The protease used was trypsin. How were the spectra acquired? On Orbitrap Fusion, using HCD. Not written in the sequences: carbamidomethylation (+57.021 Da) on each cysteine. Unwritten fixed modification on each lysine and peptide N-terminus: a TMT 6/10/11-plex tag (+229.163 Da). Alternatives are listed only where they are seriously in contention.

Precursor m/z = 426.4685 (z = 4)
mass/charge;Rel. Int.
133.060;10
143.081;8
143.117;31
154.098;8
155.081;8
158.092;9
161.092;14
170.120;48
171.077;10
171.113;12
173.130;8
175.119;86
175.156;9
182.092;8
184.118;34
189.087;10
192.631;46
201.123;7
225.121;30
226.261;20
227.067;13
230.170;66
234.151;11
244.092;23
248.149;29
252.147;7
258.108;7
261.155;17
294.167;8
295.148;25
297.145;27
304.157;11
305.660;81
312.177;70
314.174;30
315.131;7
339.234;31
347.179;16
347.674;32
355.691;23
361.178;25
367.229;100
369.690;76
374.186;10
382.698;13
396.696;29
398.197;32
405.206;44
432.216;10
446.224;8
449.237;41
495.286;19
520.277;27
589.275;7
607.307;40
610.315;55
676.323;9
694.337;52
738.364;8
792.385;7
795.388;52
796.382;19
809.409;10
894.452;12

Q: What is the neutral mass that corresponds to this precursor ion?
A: Result 1701.845 Da; calc: (m/z − 1.00728) × 4.

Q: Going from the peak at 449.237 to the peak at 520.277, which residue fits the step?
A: Gap of 71.040 observed, consistent with residue mass 71.037 for alanine (A).

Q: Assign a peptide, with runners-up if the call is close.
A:
* HQDQAVTSSAHHR: confident, 99%

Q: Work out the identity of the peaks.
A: internal AV-CO 143.117; y1-NH3 158.092; internal TS-CO 161.092; internal TS-H2O 171.077; internal AV 171.113; internal VT-CO 173.130; y1 175.119; b1++ 184.118; internal TS 189.087; internal VT 201.123; y3++ 225.121; cleaved tag 230.170; internal QD 244.092; b2++ 248.149; y2-H2O 294.167; y2-NH3 295.148; b3-NH3++ 297.145; y5++ 304.157; b3++ 305.660; y2 312.177; internal DQA 315.131; a1 339.234; y6++ 347.674; b4-NH3++ 361.178; b1 367.229; b4++ 369.690; b5-NH3++ 396.696; y7++ 398.197; b5++ 405.206; y3-NH3 432.216; y3 449.237; b2 495.286; y4 520.277; y5 607.307; b3 610.315; y6-H2O 676.323; y6 694.337; b4 738.364; b5-NH3 792.385; y7 795.388; b5 809.409; y8 894.452

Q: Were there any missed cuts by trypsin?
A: Count: 0.

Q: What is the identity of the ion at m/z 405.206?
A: Assignment for m/z 405.206: b5++, i.e. the first 5 residues (HQDQA), charge 2+.